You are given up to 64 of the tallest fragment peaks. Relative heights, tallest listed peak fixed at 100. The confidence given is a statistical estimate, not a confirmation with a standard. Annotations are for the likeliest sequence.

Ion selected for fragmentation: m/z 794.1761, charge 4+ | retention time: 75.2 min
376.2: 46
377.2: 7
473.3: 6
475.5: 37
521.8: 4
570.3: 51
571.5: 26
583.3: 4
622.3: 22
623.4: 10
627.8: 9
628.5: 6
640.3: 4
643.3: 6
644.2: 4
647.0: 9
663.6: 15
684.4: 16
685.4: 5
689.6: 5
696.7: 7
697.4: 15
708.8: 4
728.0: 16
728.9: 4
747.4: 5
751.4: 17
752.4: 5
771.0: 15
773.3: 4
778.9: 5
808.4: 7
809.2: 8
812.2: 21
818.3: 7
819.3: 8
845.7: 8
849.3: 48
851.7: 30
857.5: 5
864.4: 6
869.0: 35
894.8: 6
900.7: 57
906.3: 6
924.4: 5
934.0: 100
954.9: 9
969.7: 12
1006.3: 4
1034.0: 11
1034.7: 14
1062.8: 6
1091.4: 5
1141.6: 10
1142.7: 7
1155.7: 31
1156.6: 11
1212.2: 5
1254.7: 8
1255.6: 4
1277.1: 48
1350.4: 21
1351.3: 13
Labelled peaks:
ion	m/z
y(1)	376.2
y(2)	475.5
y(3)	622.3
y(4)	751.4
y(5)	864.4
b(6)	851.7
b(9)++	583.3
b(11)++	640.3
b(12)++	697.4
b(14)++	812.2
b(16)++	934.0
b(17)++	969.7
b(18)++	1034.0
b(19)++	1062.8
b(21)++	1155.7
b(22)++	1212.2
b(23)++	1277.1
b(24)++	1350.4
y(1) M+1	377.2
y(3) M+1	623.4
y(4) M+1	752.4
Potential peptides:
1) [TMT6plex]-RPPPSSVNTGGITEIMAEGGELEFVK[TMT6plex], probability 0.99
Mods: a TMT 6/10/11-plex tag on the N-terminus and a TMT 6/10/11-plex tag on K26
Precursor mass error: -2.9 ppm
Matched intensity: 47%
Bond coverage: 14 of 25
Protein match: RNA N(6)-adenosine-methyltransferase METTL16 (METTL16, Q86W50)
Residues: 204-229
Order not shown by the fragments: R1-S6, V7-T9, T13-E14, I15-M16, G20-E21

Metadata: Origin (species): Homo sapiens. Conditions of this sample: material: nuclear lysate; extract: streptavidin enrichment of biotin-tagged chromatin proteins. Protein cleavage by trypsin. Fragmentation by CID; spectra measured on LTQ Orbitrap. Fragment tolerance: 0.5 m/z.